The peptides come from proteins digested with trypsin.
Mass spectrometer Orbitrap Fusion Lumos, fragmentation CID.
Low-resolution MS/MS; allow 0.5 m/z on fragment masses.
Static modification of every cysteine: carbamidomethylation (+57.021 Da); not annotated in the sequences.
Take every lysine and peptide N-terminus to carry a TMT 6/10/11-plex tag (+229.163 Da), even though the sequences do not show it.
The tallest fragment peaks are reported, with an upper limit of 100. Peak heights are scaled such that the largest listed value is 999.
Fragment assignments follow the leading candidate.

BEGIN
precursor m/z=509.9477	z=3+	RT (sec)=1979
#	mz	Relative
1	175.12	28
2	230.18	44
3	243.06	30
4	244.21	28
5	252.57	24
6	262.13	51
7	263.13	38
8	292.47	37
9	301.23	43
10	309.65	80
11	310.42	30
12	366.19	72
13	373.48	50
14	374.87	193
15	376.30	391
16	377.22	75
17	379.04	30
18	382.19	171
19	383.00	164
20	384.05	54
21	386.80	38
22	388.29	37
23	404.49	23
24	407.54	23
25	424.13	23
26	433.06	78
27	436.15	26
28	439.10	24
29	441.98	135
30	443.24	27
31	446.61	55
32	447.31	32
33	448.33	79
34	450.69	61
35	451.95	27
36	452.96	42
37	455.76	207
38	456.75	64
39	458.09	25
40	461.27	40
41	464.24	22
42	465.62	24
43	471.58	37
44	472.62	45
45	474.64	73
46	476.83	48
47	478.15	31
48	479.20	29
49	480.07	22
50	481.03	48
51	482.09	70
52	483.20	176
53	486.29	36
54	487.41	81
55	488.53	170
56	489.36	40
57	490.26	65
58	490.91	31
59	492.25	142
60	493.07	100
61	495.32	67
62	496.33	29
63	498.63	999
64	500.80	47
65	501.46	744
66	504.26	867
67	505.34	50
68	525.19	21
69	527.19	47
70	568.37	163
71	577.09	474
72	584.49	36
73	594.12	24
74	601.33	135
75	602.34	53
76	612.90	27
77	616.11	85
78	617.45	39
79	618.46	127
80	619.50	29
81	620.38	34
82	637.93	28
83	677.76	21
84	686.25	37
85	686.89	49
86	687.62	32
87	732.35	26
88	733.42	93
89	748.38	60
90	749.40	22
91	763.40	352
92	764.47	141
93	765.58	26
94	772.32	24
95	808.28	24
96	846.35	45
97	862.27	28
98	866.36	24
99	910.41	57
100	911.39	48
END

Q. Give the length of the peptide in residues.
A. It contains 9 residues.

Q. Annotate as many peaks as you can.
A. y(1) 376.30, y(3) 618.46, y(3)++ 309.65, b(1) 301.23, b(2) 388.29, b(3) 501.46, b(5) 763.40, b(5)++ 382.19, b(6) 910.41, b(6)++ 455.76, b(8)++ 577.09, y(2)-NH3 487.41, y(3)-NH3 601.33, b(3)-H2O 483.20, y(1) iso1 377.22, y(3)-NH3 iso1 602.34, y(3) iso1 619.50, b(5) iso1 764.47

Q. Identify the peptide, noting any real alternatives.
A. ASLDM[Oxidation]FNQK - almost certain, 99%

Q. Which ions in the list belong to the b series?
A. b1, b2, b3, b5, b6 and b8.

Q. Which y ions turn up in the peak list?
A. y1 and y3.